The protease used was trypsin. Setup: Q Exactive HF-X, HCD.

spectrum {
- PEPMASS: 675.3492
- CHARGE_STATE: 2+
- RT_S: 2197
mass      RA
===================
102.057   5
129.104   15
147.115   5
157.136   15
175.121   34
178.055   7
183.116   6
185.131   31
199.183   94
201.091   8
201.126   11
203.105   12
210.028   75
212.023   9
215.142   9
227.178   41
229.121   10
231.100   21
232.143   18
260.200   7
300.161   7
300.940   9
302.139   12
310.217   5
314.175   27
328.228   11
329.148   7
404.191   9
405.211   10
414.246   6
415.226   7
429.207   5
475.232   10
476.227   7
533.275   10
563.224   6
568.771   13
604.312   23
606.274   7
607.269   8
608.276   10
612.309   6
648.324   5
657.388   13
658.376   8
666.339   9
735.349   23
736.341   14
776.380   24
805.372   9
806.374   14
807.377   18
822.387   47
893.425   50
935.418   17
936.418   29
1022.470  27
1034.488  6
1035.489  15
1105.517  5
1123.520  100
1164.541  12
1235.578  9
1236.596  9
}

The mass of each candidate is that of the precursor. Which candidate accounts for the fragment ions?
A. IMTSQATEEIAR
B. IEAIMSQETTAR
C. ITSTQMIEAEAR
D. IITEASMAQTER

The answer is D, IITEASMAQTER. Matched ions (b and y): 2 for A, 3 for B, 3 for C and 12 for D.

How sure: very strong, 99%
Fragment annotation:
102.057: imm. E
175.121: y1
199.183: a2
201.091: internal EA
203.105: internal TE-CO
215.142: internal IT
227.178: b2
231.100: internal TE
302.139: internal TEA
310.217: b3-H2O
328.228: b3
405.211: y3
415.226: internal ITEA
533.275: y4
604.312: y5
666.339: precursor-H2O(2+)
735.349: y6
822.387: y7
893.425: y8
1022.470: y9
1105.517: y10-H2O
1123.520: y10
1236.596: y11